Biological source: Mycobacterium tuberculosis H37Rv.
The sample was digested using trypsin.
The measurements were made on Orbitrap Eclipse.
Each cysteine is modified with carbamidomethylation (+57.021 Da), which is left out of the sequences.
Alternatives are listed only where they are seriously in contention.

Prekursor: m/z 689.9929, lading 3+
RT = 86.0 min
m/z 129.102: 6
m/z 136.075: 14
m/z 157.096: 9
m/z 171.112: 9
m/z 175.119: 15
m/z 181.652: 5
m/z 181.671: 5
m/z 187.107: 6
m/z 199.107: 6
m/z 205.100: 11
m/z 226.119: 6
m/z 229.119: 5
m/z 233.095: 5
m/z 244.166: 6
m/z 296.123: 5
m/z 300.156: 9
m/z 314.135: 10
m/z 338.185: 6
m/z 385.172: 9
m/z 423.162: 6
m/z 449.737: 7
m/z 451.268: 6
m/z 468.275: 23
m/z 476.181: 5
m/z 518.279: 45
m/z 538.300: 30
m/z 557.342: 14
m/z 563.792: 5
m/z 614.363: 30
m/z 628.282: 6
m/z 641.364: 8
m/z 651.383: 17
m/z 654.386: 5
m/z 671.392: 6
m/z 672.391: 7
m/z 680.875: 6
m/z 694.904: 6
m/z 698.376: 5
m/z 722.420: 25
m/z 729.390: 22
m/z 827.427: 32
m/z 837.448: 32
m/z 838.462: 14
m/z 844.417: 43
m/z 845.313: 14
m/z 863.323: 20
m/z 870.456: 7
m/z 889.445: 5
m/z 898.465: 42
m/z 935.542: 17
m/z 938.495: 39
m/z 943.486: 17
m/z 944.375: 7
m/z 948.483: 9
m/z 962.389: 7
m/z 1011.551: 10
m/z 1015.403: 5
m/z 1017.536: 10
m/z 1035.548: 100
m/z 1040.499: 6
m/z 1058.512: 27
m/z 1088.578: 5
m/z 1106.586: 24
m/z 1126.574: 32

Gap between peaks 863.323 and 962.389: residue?
Here the gap is 99.066, a match for valine (V) with its residue mass of 99.068.

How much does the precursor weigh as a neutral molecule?
First m/z − 1.00728, then × 3: 2066.957 Da.

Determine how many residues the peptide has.
20 amino acid residues.

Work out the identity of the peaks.
175.119	y1 +R
338.185	y2 +Y
451.268	y3 +L
538.300	y4 +S
651.383	y5 +L
722.420	y6 +A
837.448	y7 +D
938.495	y8 +T
1035.548	y9 +P
518.279	y9^2
1106.586	y10 +A
233.095	b2 +TM
476.181	b4 +QD
863.323	b9
962.389	b10 +V
1017.536	y9-H2O
1088.578	y10-H2O
845.313	b9-H2O
944.375	b10-H2O
205.100	a2
129.102	internal GV-CO
157.096	internal GV
171.112	internal VA
199.107	internal PT
296.123	internal PTD-H2O
300.156	internal DAL
314.135	internal PTD
385.172	internal APTD
136.075	immonium Y

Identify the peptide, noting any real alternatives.
1. TMQDGEGSGVAPTDALSLYR	0.99
Likely interfering peptide: LREELGEALDVDDGPTALR (3+), giving y5 557.342, y6 614.363, b5 641.364, y7 729.390, b7 827.427, y8 844.417, b8 898.465, y9 943.486, b9 1011.551, y10 1058.512, b10 1126.574